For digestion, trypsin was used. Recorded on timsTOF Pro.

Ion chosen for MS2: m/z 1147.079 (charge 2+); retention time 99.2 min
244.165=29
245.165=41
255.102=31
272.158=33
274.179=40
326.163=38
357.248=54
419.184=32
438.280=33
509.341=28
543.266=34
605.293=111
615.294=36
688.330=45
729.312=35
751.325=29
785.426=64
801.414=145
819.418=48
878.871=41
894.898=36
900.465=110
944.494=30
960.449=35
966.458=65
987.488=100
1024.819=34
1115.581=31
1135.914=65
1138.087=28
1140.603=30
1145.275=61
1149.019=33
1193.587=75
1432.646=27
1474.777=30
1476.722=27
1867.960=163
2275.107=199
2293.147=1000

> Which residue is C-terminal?
Lysine, i.e. K.

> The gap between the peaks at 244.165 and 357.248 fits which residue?
Observed 113.083, residue mass 113.084, matched to leucine or isoleucine (L/I).

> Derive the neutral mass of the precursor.
Neutral mass: 2292.143 Da; formula: (m/z − 1.00728) × 2.

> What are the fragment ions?
244.17 -> y2; 357.25 -> y3; 785.43 -> y6; 900.47 -> y7; 987.49 -> y8; 272.16 -> b3; 605.29 -> b6; 819.42 -> b8; 966.46 -> b9; 1193.59 -> b11; 688.33 -> b7-H2O; 801.41 -> b8-H2O; 1138.09 -> p-H2O++; 2293.15 -> p

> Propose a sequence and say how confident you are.
GITDFATIM(+15.99)NILSDWQNLPK, almost certain

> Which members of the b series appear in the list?
b3, b6, b8, b9 and b11.

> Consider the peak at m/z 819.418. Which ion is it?
Assignment for m/z 819.418: b8, i.e. the first 8 residues (GITDFATI), charge 1+.